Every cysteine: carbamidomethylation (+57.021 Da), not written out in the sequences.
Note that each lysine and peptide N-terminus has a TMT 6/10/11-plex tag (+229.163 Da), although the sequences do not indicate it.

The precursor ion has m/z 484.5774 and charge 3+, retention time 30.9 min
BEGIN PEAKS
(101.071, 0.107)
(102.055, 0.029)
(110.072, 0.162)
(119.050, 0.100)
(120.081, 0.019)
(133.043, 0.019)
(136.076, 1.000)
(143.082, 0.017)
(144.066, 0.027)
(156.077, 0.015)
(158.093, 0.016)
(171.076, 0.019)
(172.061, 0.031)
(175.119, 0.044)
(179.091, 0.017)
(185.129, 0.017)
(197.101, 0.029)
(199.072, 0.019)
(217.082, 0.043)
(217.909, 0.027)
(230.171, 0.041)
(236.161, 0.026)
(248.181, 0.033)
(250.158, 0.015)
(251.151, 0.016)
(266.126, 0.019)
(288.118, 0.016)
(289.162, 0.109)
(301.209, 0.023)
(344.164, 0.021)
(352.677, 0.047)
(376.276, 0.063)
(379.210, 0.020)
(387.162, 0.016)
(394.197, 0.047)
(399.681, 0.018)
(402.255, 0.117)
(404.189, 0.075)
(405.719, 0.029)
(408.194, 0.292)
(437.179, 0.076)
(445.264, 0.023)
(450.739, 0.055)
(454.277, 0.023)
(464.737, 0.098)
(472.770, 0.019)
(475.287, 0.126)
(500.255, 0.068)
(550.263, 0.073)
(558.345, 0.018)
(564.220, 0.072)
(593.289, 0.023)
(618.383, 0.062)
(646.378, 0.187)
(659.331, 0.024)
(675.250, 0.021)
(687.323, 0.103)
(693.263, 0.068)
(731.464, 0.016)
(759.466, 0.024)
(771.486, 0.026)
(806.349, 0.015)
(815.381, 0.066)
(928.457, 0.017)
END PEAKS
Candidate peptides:
1. ATPFIECN[Deamidated]GGR - 0.99
Modified residues: deamidation on N8
Formula: C59[13C]4H99N16[15N]O20S
Calculated monoisotopic mass: 1450.7078 Da
Bond coverage: 8 of 10
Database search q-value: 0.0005
Protein match: Collagen type IV alpha 2 chain (Col4a2, F1M6Q3)
Order not fixed by the main ion series: P3-F4
Peak assignments:
b4 646.378
b2 402.255
y3 289.162
y4 404.189
y5 564.220
y6 693.263
a4 618.383
y1 175.119
whole tag 230.171
immonium E 102.055
b5 759.466
b1 301.209
y6-H2O 675.250
immonium C(cam) 133.043
immonium F 120.081
y4-NH3 387.162
y1-NH3 158.093
a5 731.464
y7 806.349

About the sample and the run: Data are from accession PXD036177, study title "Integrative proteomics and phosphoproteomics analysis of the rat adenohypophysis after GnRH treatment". Sample: Rattus norvegicus. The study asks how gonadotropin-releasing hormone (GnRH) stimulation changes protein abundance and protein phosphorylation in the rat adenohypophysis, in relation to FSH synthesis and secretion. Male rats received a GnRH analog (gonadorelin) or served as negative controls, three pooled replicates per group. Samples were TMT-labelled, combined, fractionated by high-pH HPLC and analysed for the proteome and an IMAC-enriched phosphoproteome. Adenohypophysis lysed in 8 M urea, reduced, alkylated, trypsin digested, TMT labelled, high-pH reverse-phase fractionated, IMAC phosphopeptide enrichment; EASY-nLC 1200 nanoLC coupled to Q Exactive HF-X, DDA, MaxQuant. Recorded for this sample: material: adenohypophysis; multiplexed conditions: negative control and GnRH (gonadorelin) treated. For digestion, trypsin was used. For these spectra the fragmentation method was HCD.